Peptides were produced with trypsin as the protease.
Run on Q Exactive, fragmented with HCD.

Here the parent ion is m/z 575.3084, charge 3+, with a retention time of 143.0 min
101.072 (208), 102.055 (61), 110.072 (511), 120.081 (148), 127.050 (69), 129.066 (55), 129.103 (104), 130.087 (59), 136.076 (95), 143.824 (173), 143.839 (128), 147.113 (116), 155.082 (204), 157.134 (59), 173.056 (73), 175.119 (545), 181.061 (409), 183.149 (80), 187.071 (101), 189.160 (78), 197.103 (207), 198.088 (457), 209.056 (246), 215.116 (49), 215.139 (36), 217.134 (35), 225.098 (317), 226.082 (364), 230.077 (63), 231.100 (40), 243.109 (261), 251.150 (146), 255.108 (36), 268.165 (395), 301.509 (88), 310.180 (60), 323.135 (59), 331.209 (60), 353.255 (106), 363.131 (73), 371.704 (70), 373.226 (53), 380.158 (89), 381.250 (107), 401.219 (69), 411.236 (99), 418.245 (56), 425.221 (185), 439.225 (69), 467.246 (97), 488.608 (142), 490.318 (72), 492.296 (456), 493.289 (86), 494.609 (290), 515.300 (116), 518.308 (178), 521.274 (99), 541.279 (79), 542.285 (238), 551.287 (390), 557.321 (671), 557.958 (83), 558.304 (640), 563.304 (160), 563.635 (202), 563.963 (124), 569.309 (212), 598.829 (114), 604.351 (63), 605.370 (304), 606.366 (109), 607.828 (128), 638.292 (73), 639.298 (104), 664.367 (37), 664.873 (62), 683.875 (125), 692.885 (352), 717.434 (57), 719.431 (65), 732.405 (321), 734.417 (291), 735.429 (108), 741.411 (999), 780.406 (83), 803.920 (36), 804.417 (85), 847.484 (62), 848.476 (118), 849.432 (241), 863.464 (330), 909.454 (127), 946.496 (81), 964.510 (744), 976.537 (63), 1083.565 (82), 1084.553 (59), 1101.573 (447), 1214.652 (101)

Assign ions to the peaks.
{"a1": 101.072, "E immonium": 102.055, "H immonium": 110.072, "F immonium": 120.081, "int PG": 155.082, "y1": 175.119, "a2": 215.116, "b2-H2O": 225.098, "b2-NH3": 226.082, "int TE": 231.100, "b2": 243.109, "int LH": 251.150, "int PGL": 268.165, "b3-NH3": 323.135, "b7-H2O 2+": 371.704, "b4-NH3": 380.158, "int PGLL": 381.250, "y3-NH3": 418.245, "y4": 492.296, "y13 3+": 494.609, "int PGLLH": 518.308, "y9-H2O 2+": 542.285, "y9 2+": 551.287, "p-H2O 3+": 569.309, "y10-H2O 2+": 598.829, "y5": 605.370, "y10 2+": 607.828, "y11 2+": 664.367, "y12-H2O 2+": 683.875, "y12 2+": 692.885, "y13-H2O 2+": 732.405, "y6": 734.417, "y13 2+": 741.411, "y7": 863.464, "y8-H2O": 946.496, "y8": 964.510, "y9-H2O": 1083.565, "y9-NH3": 1084.553, "y9": 1101.573, "y10": 1214.652}

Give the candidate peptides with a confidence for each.
QNPGLLHTEELGFLR (confidence 0.99)